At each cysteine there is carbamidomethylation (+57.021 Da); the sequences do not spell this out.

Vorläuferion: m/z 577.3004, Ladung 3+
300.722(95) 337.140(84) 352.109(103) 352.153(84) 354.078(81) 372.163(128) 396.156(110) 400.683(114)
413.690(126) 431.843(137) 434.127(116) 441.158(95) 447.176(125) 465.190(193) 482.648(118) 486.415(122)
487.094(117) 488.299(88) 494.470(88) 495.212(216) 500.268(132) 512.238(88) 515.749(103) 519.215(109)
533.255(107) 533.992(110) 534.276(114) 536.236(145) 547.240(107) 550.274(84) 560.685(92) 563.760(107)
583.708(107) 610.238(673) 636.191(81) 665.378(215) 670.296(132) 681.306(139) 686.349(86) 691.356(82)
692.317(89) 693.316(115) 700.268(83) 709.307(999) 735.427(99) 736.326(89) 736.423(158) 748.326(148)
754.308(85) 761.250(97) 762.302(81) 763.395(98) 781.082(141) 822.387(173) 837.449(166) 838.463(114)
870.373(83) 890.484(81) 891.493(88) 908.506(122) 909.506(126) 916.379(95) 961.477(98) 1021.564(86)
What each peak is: 352.153 = b3, 465.190 = internal TAYE, 495.212 = internal VHEE, 533.255 = b10++, 610.238 = b5, 665.378 = y5, 670.296 = b12-H2O++, 709.307 = b6, 736.423 = y6, 822.387 = b7, 837.449 = y7, 890.484 = y8-H2O, 891.493 = y8-H2O isotope, 908.506 = y8, 909.506 = y8 isotope, 1021.564 = y9
Candidates:
1. N(+0.98)VHEEVIATAYEIIK, 0.85
2. other, 0.15
Modifications: deamidation on N1; Chemical formula: C78H124N18O26; Error: -8.1 ppm; Neutral mass: 1728.879 Da; Stretches of unproven order: N1-H3, Y11-K15

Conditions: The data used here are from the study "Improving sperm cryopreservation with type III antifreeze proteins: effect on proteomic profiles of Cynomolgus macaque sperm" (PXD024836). Sample details: organism: Macaca fascicularis; material: sperm. Cleavage enzyme: trypsin. Instrument | timsTOF Pro.